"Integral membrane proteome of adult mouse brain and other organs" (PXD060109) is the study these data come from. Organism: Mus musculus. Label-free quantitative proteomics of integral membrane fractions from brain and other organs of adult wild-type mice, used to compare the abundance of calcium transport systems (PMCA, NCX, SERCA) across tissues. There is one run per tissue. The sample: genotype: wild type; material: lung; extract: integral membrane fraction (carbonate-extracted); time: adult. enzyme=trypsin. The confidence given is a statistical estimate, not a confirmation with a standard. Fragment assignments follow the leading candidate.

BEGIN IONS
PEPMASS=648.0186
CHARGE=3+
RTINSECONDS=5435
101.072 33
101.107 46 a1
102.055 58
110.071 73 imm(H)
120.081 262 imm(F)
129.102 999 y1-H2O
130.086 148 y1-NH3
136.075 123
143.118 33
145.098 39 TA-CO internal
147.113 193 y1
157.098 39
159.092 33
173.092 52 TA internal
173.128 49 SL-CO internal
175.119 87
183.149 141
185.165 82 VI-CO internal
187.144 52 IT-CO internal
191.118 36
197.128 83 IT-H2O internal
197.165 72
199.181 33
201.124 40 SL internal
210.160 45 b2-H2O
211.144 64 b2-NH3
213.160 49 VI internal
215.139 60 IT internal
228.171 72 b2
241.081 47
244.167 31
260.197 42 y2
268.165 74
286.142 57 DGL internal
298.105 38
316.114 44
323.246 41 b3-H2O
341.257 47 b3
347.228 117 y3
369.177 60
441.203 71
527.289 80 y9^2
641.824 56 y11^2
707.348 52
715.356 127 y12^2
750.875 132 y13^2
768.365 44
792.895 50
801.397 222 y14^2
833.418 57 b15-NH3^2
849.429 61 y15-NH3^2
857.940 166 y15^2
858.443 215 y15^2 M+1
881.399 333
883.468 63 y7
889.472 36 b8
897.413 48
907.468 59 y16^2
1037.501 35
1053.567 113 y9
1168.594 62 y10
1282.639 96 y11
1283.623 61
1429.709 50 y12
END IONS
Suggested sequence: KVITAFNDGLNH(+57.02)LDSLK [60%]; or KVITAFNDGLNHLD(+57.02)SLK [10%]
Measured neutral mass: 1941.034 Da